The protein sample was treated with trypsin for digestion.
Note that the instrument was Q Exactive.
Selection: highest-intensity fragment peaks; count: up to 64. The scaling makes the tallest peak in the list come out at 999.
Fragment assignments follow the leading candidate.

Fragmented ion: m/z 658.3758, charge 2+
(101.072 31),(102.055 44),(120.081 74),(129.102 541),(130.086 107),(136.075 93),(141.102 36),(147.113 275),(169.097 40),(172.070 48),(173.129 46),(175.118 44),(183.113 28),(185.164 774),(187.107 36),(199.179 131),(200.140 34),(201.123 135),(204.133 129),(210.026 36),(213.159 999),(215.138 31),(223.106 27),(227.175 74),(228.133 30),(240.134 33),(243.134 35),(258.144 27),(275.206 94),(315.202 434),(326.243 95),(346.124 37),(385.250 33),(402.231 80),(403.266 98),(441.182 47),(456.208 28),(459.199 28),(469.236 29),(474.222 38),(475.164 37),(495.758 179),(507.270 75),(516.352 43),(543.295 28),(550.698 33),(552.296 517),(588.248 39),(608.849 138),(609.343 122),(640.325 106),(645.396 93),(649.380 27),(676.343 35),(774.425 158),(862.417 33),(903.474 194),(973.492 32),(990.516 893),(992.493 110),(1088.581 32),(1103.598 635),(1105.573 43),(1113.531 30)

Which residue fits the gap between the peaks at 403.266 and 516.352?
The gap comes to 113.086. The residue that fits is leucine or isoleucine (L/I), residue mass 113.084.

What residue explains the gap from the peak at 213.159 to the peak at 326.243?
With a residue mass of 113.084, leucine or isoleucine (L/I) matches the gap of 113.084.

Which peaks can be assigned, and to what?
imm. Q	101.072
imm. E	102.055
y1-H2O+	129.102
y1-NH3+	130.086
y1+	147.113
internal-IS-CO	173.129
internal-IS-H2O	183.113
a2+	185.164
internal-LI-CO	199.179
internal-IS	201.123
b2+	213.159
internal-EI-CO	215.138
internal-LI	227.175
internal-EI	243.134
y2+	275.206
b3+	326.243
internal-SEE	346.124
y3+	403.266
internal-SEEE	475.164
y8++	495.758
y4+	516.352
y9-H2O++	543.295
y9++	552.296
y10++	608.849
y5+	645.396
precursor-H2O++	649.380
y6+	774.425
y7+	903.474
y8-NH3+	973.492
y8+	990.516
y9+	1103.598

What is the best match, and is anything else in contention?
VLISEEEIQKK
Confidence: high

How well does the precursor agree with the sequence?
Theory gives m/z 658.3770; the error is then -1.8 ppm.

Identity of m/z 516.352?
Assignment for m/z 516.352: y4+, i.e. the last 4 residues (IQKK), charge 1+.